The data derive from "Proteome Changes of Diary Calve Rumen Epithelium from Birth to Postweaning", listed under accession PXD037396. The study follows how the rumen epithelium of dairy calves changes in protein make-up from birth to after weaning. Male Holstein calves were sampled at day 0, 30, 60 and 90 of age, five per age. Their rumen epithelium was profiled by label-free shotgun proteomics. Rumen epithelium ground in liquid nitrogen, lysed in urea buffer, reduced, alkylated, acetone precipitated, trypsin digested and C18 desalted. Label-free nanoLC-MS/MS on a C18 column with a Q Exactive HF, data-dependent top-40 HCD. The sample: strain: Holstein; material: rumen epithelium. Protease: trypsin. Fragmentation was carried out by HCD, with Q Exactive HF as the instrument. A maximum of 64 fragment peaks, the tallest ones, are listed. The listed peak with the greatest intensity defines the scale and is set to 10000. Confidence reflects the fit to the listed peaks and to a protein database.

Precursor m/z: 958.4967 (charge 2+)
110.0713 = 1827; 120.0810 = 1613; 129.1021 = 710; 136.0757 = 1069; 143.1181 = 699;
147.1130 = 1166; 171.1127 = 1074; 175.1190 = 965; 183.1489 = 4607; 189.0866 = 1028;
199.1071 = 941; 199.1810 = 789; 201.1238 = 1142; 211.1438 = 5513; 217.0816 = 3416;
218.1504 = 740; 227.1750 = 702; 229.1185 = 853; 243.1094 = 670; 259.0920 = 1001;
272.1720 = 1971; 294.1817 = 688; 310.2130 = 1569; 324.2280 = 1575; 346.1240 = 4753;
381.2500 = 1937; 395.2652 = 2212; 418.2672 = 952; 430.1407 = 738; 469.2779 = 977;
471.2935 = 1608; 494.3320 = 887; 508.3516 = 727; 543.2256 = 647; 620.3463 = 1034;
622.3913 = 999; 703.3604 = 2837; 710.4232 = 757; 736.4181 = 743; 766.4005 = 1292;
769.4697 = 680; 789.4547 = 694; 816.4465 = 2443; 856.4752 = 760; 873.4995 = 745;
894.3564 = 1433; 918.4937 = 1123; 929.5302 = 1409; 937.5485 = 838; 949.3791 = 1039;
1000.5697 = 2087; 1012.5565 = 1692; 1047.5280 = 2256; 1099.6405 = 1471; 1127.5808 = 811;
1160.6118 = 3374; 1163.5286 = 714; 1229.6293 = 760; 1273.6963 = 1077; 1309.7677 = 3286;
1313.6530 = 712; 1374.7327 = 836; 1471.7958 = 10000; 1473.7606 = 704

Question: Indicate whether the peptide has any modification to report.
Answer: The answer is no.

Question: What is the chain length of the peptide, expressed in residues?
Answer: A total of 17 residues.

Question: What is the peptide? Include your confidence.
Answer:
* SEEVPTILEETTELLGR (very high, 99%)

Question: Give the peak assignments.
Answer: 175.1190 [y1], 789.4547 [y7], 918.4937 [y8], 1047.5280 [y9], 1160.6118 [y10], 1273.6963 [y11], 1374.7327 [y12], 1471.7958 [y13], 217.0816 [b2], 346.1240 [b3], 189.0866 [a2]

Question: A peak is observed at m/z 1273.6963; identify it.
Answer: The m/z 1273.6963 peak is y11, meaning the last 11 residues (ILEETTELLGR), charge 1+.

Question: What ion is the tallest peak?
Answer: The peak at m/z 1471.7958 is assigned to y13, which represents the last 13 residues (PTILEETTELLGR), charge 1+.

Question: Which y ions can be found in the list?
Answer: y1, y7, y8, y9, y10, y11, y12 and y13.